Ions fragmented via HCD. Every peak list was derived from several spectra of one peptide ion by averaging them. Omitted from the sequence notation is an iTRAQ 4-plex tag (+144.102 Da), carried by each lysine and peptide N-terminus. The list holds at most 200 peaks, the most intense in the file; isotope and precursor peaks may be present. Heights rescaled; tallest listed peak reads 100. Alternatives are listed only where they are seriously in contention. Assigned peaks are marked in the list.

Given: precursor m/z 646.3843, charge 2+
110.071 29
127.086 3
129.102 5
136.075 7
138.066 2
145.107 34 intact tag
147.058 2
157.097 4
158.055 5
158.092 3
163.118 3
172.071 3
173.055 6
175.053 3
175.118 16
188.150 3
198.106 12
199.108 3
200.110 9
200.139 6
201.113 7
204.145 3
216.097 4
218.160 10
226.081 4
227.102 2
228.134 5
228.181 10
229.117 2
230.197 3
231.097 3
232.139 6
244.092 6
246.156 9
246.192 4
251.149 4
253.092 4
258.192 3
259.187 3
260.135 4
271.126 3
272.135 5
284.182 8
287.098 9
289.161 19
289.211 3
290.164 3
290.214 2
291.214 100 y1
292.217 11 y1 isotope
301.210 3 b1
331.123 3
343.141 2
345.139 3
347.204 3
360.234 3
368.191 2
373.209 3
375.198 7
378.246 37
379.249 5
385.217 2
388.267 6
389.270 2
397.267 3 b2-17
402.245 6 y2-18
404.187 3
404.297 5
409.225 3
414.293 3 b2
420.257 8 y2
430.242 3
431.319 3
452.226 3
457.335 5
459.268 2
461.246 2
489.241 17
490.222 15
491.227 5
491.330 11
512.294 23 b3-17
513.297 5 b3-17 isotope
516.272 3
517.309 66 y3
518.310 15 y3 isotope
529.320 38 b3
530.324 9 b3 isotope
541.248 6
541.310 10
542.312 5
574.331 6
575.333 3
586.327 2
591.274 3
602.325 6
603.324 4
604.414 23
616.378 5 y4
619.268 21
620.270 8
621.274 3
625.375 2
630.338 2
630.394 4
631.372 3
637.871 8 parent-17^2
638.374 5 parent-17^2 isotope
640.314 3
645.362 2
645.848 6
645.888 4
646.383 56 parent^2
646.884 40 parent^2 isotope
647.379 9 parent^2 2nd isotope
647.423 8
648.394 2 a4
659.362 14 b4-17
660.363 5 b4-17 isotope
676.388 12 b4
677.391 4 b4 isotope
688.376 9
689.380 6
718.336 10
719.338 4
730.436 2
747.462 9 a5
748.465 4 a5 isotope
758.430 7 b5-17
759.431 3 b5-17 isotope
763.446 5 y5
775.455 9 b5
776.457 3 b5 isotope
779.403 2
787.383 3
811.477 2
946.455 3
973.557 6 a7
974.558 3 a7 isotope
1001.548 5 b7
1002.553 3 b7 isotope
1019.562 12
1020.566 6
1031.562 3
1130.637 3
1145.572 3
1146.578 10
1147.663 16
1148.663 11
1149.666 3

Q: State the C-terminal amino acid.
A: K, lysine.

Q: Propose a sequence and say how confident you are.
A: RLDFVPEK
Chance of being right: 99%

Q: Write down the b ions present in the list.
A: b1, b2, b3, b4, b5 and b7.